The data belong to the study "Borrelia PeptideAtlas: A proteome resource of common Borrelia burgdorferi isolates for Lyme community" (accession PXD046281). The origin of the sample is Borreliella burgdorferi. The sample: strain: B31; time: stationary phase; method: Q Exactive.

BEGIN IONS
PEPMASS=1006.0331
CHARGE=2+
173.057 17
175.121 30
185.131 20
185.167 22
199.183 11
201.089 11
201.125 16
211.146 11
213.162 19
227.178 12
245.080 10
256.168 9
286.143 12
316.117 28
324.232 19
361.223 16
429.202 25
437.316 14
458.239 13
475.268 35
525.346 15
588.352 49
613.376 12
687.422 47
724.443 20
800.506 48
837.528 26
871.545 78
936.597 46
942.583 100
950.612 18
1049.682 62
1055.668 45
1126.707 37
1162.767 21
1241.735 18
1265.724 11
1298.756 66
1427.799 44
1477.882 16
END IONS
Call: (+42.01)-IAEDIEGDALAALVLNSVR (very high)
Mods: acetylation on the N-terminus | Chemical formula: C87H147N23O31 | Calculated monoisotopic mass: 2010.0633 Da | Precursor error: -5.8 ppm | Matched intensity: 70% | Bonds covered: 13 of 18 | Residues the ladder does not order: I1-I5, S17-V18
Ions assigned: 175.121 = y1, 361.223 = y3, 475.268 = y4, 588.352 = y5, 687.422 = y6, 800.506 = y7, 871.545 = y8, 942.583 = y9, 1055.668 = y10, 1126.707 = y11, 1241.735 = y12, 1298.756 = y13, 1427.799 = y14, 458.239 = y4-NH3, 173.057 = int. GD, 185.131 = int. AL, 185.167 = int. LV-CO, 201.089 = int. AE, 213.162 = int. LV, 245.080 = int. ED, 256.168 = int. ALA, 316.117 = int. AED, 429.202 = int. AEDI